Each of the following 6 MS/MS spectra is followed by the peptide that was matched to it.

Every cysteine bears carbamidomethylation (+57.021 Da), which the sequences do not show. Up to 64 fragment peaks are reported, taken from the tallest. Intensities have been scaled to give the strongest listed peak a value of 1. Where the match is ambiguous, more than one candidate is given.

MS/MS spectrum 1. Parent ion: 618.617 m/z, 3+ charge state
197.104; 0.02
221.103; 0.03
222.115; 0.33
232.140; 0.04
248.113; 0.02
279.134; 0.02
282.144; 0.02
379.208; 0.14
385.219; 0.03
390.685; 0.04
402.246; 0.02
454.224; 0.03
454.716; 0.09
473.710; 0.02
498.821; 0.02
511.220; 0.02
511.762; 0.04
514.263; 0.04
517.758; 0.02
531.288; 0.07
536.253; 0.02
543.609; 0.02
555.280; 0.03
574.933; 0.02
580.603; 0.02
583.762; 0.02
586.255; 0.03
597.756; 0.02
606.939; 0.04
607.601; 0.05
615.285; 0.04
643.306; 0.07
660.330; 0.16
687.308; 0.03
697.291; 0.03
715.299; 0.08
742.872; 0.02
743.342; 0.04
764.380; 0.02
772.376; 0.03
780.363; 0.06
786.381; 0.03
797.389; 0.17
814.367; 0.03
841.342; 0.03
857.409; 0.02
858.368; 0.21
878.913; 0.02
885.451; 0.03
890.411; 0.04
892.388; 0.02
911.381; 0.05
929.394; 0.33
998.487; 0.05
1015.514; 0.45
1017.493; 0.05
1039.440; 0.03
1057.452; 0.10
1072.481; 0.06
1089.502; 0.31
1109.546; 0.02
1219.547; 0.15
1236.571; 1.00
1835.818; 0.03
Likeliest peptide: EGNREEVDQHEERLN
How sure: very strong, 99%
Protein match: Alkyldihydroxyacetonephosphate synthase (ads-1, O45218)
Peak labels: 385.22: y3-NH3, 390.69: y6-NH3^2, 402.25: y3, 454.22: y7-H2O^2, 454.72: y7-NH3^2, 514.26: y4-NH3, 531.29: y4, 586.26: b5, 597.76: b10^2, 643.31: y5-NH3, 660.33: y5, 687.31: a6, 697.29: b6-H2O, 715.30: b6, 780.36: y6-NH3, 797.39: y6, 814.37: b7, 911.38: b8-H2O, 929.39: b8, 1039.44: b9-H2O, 1057.45: b9

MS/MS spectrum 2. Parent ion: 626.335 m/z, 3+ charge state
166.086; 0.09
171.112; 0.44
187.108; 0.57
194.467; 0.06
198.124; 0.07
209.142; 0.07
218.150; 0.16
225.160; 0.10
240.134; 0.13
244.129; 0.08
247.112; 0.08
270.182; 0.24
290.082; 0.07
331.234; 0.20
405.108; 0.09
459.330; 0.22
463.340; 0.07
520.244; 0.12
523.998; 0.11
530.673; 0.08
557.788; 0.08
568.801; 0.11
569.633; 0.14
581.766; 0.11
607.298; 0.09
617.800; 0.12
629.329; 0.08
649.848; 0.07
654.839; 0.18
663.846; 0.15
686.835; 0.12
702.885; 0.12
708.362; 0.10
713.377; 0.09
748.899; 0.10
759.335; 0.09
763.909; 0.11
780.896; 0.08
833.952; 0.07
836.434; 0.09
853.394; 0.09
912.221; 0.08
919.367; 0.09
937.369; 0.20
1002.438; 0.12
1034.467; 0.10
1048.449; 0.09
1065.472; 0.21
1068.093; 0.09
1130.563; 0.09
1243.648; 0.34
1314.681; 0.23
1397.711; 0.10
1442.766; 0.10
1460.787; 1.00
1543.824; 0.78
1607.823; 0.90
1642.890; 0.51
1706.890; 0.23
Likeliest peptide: GLVM[+15.9949]GGSNRSAEKDKLAK
How sure: strong, 90%
Protein match: ATP-dependent RNA helicase (B0511.6, O61815)
Peak labels: 171.11: b2, 218.15: y2, 270.18: b3, 331.23: y3, 459.33: y4, 569.63: y16^3, 1442.77: y14-H2O, 1460.79: y14, 1543.82: y15-CH4SO, 1607.82: y15, 1642.89: y16-CH4SO, 1706.89: y16

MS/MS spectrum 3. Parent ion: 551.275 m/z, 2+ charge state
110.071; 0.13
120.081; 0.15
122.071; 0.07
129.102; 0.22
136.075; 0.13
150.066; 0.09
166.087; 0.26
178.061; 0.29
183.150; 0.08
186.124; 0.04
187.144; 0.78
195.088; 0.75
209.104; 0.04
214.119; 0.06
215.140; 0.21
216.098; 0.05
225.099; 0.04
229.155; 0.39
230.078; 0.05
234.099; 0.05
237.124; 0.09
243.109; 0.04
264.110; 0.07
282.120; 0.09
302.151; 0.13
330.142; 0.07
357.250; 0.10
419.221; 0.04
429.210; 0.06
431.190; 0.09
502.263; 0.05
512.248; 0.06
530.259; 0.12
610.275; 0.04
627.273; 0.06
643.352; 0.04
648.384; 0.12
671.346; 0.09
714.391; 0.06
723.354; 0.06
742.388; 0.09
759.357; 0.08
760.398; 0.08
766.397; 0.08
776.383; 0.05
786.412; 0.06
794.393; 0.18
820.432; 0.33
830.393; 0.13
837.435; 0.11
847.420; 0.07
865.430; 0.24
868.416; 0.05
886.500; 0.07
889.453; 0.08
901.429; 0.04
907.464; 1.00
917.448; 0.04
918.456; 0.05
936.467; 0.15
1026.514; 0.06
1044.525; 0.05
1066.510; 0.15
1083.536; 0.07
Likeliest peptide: GHSGDRLAAAF
How sure: very strong, 99%
Protein match: Probable 3-ketoacyl-CoA thiolase (hadb-1, P34255)
Peak labels: 110.07: immonium H, 120.08: immonium F, 166.09: y1, 195.09: b2, 214.12: AAA internal, 225.10: HS internal, 237.12: y2, 264.11: b3-H2O, 282.12: b3, 610.28: b6, 648.38: y6, 723.35: b7, 766.40: a8, 776.38: b8-H2O, 794.39: b8, 820.43: y8, 837.44: a9, 847.42: b9-H2O, 865.43: b9, 889.45: y9-H2O, 907.46: y9, 918.46: b10-H2O, 936.47: b10, 1026.51: y10-H2O, 1044.53: y10

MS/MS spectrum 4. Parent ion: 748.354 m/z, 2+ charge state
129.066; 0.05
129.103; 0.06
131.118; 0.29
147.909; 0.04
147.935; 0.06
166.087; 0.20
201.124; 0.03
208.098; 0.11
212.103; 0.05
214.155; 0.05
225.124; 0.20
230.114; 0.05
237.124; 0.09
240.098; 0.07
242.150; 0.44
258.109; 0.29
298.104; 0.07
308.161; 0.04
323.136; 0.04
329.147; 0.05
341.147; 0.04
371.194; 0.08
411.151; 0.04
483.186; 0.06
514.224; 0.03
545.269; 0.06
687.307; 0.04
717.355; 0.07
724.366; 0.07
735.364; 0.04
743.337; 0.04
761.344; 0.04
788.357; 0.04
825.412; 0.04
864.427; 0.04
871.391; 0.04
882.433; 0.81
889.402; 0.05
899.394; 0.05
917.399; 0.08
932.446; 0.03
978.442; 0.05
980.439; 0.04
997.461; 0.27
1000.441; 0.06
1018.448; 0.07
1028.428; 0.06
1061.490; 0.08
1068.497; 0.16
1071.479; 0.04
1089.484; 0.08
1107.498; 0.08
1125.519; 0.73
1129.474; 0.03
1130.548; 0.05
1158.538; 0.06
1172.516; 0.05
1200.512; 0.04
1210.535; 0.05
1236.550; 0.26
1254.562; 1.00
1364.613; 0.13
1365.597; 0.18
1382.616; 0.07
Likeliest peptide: IQEGADGTRTETAF
How sure: very strong, 99%
Protein match: Eukaryotic translation initiation factor 3 subunit G (eif-3.G, Q19706)
Peak labels: 129.07: GA internal, 166.09: y1, 214.16: a2, 225.12: b2-NH3, 230.11: QE-CO internal, 237.12: y2, 240.10: QE-H2O internal, 242.15: b2, 258.11: QE internal, 371.19: b3, 724.37: y6, 825.41: y7, 864.43: y8-H2O, 882.43: y8, 980.44: y9-NH3, 997.46: y9, 1068.50: y10, 1125.52: y11, 1130.55: a11, 1158.54: b11, 1236.55: y12-H2O, 1254.56: y12, 1364.61: y13-H2O, 1365.60: y13-NH3, 1382.62: y13

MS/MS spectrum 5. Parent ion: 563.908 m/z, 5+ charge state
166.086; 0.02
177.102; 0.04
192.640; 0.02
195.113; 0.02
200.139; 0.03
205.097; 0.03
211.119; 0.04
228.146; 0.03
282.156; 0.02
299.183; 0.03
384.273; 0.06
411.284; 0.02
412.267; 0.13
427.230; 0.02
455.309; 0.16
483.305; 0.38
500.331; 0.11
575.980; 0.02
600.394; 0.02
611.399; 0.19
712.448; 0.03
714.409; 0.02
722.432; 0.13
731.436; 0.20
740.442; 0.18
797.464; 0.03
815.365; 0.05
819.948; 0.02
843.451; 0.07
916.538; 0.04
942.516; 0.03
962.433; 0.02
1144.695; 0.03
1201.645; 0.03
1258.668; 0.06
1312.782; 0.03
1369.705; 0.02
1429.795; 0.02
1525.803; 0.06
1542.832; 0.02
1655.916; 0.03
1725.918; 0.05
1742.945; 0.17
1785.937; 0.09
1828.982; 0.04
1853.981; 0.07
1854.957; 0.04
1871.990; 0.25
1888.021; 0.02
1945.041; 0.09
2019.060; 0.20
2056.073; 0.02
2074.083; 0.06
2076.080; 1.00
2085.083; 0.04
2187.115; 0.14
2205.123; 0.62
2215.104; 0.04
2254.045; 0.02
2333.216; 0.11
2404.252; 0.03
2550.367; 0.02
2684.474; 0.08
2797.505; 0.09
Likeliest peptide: ARAIAKEGFESIRQGGNAVEIRRGVM
How sure: very strong, 98%
Protein match: Chaperonin homolog Hsp-60, mitochondrial (hsp-60, P50140)
Peak labels: 177.10: GF-CO internal, 200.14: AK internal, 205.10: GF internal, 211.12: b2-NH3, 228.15: b2, 282.16: b3-NH3, 299.18: b3, 384.27: a4, 412.27: b4, 455.31: a5, 483.31: b5, 611.40: b6, 712.45: a7, 714.41: y6-NH3, 722.43: b7-H2O, 731.44: y6, 740.44: b7, 797.46: b8, 819.95: y15-NH3^2, 843.45: y7-NH3, 942.52: y8-NH3, 1201.65: y11, 1258.67: y12, 1369.71: y13-NH3, 1429.80: b13, 1525.80: y14-NH3, 1542.83: y14, 1655.92: y15, 1725.92: y16-NH3, 1742.95: y16, 1785.94: b17, 1853.98: y17-H2O, 1854.96: y17-NH3, 1871.99: y17, 2019.06: y18, 2076.08: y19, 2085.08: b20, 2187.12: y20-H2O, 2205.12: y20, 2333.22: y21, 2404.25: y22, 2550.37: b24-NH3

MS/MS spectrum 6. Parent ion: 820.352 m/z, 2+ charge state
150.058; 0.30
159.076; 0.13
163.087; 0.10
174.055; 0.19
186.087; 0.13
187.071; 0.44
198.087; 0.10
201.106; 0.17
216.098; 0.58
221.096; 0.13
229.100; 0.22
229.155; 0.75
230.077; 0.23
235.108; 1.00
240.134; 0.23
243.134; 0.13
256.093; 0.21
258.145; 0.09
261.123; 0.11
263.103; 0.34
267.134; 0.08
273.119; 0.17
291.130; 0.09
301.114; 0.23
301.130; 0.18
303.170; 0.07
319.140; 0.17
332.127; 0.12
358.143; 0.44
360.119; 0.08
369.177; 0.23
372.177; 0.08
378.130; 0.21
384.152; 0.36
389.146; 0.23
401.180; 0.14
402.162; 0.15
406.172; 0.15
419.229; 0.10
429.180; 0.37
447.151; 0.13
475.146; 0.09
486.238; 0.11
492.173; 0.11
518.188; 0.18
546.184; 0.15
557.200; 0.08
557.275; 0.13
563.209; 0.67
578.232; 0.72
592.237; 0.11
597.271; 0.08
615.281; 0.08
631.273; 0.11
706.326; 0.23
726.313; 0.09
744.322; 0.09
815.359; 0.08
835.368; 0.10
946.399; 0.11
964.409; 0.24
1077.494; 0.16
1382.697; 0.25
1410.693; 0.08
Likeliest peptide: DFDNAIEEKPMEAM
How sure: very strong, 99%
Protein match: Probable rRNA-processing protein EBP2 homolog (C18A3.3, Q09958)
Peak labels: 150.06: y1, 221.10: y2, 235.11: a2, 263.10: b2, 301.11: DNA internal, 332.13: y3-H2O, 358.14: PME internal, 360.12: b3-H2O, 372.18: IEE internal, 378.13: b3, 429.18: PMEA internal, 475.15: b4-NH3, 486.24: EKPM internal, 492.17: b4, 546.18: b5-NH3, 563.21: b5, 578.23: y5, 706.33: y6, 835.37: y7, 946.40: y8-H2O, 964.41: y8, 1077.49: y9

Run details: The sample derives from Caenorhabditis elegans. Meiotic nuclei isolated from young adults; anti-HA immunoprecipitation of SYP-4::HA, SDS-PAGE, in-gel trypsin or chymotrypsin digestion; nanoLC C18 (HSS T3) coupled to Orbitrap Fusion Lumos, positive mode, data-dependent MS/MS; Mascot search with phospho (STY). The protease here was chymotrypsin.